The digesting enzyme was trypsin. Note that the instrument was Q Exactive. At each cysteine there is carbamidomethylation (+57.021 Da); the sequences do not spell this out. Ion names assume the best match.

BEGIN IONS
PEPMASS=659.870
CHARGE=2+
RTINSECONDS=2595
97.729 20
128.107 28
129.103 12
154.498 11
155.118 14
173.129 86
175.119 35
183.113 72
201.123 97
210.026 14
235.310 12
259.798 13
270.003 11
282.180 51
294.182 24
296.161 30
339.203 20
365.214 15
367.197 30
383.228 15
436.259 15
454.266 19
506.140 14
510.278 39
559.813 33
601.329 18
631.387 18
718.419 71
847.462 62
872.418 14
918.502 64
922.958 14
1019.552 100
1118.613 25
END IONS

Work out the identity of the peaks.
* 175.119 = y1+
* 631.387 = y5+
* 718.419 = y6+
* 847.462 = y7+
* 918.502 = y8+
* 1019.552 = y9+
* 510.278 = y9++
* 1118.613 = y10+
* 559.813 = y10++
* 201.123 = b2+
* 183.113 = b2-H2O+
* 282.180 = b3-H2O+
* 383.228 = b4-H2O+
* 454.266 = b5-H2O+
* 173.129 = a2+

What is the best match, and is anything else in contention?
VTVTAESQLSKR
Confidence: almost certain, 99%